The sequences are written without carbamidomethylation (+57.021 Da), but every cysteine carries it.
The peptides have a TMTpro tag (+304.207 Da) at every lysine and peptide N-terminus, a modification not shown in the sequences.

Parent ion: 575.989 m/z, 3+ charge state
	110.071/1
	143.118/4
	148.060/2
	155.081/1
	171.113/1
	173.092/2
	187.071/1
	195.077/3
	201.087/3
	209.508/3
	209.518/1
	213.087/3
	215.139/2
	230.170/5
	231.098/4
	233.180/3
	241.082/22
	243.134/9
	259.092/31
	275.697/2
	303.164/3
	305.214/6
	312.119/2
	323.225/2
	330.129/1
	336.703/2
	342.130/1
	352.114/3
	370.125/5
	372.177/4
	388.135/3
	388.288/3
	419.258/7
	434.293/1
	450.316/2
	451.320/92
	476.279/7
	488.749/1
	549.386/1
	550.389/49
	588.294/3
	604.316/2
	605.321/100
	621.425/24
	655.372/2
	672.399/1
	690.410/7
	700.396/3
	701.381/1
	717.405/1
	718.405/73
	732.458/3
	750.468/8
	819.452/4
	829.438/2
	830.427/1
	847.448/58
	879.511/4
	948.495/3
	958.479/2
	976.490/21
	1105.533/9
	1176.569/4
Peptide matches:
  NGEIEEEAVK, 0.99
Modifications: only the fixed ones | Formula: C62[13C]14H126N14[15N]4O26 | Calculated mass: 1724.9442 Da | Backbone bonds with an ion: 9 of 9 | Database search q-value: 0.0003 | Protein match: ATP-dependent 6-phosphofructokinase (PFKP, A0A9F2PLJ8) | Protein positions: 141-150 | Protein's organism: Python bivittatus | Measured neutral mass: 1724.945 Da | Stretches of unproven order: none
Marked peaks: {"b3": 605.321, "y1": 451.320, "b4": 718.405, "b5": 847.448, "y2": 550.389, "int. EE": 259.092, "y3": 621.425, "int. EE-H2O": 241.082, "b6": 976.490, "int. EI": 243.134, "b7": 1105.533, "y4": 750.468, "a4": 690.410, "b1": 419.258, "b2": 476.279, "whole tag": 305.214, "int. EEE-H2O": 370.125, "b8": 1176.569, "int. EE-CO": 231.098, "int. AV-CO": 143.118, "a5": 819.452, "y5": 879.511, "int. EIE": 372.177, "y4-H2O": 732.458, "b3-NH3": 588.294, "int. EA": 201.087, "int. EEE": 388.135, "b4-H2O": 700.396, "a6": 948.495, "y2++": 275.697, "int. EI-CO": 215.139, "int. EEA-H2O": 312.119, "b5-H2O": 829.438, "int. EA-CO": 173.092, "b6-H2O": 958.479, "int. GE": 187.071, "int. AV": 171.113, "b5-NH3": 830.427, "int. EEA": 330.129, "b4-NH3": 701.381, "y1-NH3": 434.293}

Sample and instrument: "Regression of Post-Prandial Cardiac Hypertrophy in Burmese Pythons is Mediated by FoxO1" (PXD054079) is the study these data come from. Biological source: Python bivittatus. Conditions of this sample: material: heart ventricle tissue; mixed: pooled feeding timepoints (TMT multiplex). The peptides result from digestion with trypsin. Recorded on Q Exactive HF-X. Multiply charged fragments may be listed at their singly charged m/z, since the data were charge-deconvoluted.